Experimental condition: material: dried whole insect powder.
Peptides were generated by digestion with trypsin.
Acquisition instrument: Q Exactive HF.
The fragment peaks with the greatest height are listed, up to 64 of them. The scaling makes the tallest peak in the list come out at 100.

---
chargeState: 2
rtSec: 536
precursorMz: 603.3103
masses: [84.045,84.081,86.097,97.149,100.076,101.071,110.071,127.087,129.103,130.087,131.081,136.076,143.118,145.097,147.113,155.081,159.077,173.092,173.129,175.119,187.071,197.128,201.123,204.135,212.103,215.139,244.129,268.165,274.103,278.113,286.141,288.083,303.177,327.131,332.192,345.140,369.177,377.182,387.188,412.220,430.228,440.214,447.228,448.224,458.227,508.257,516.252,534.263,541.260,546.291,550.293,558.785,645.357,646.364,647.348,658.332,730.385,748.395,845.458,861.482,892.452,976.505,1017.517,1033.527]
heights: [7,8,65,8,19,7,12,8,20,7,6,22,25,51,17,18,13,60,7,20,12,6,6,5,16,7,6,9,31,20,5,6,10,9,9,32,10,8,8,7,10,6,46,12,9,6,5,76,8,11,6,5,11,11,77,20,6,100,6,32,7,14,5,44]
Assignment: ATGDLTLSGSQR
Match probability: 99%
Mods: none | Error: +1.1 ppm | Matched intensity: 72% | Bond coverage: 9 of 11 | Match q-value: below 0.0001 | Source protein: Apolipophorins (Q9U943) | Protein positions: 1477-1488 | Stretches of unproven order: A1-T2, G9-S10
Interpreted peaks: 175.119 is y1; 303.177 is y2; 447.228 is y4; 534.263 is y5; 647.348 is y6; 748.395 is y7; 861.482 is y8; 976.505 is y9; 1033.527 is y10; 173.092 is b2; 345.140 is b4; 458.227 is b5; 516.252 is y5-H2O; 730.385 is y7-H2O; 508.257 is y10-H2O^2; 558.785 is y11-H2O^2; 155.081 is b2-H2O; 212.103 is b3-H2O; 327.131 is b4-H2O; 440.214 is b5-H2O; 541.260 is b6-H2O; 145.097 is a2; 430.228 is a5; 131.081 is internal TG-CO; 159.077 is internal TG; 173.129 is internal LS-CO; 197.128 is internal LT-H2O; 201.123 is internal LS; 215.139 is internal LT; 274.103 is internal TGD; 286.141 is internal GDL; 387.188 is internal TGDL; 84.045 is Imm-Q-NH3; 86.097 is Imm-L/I; 101.071 is Imm-Q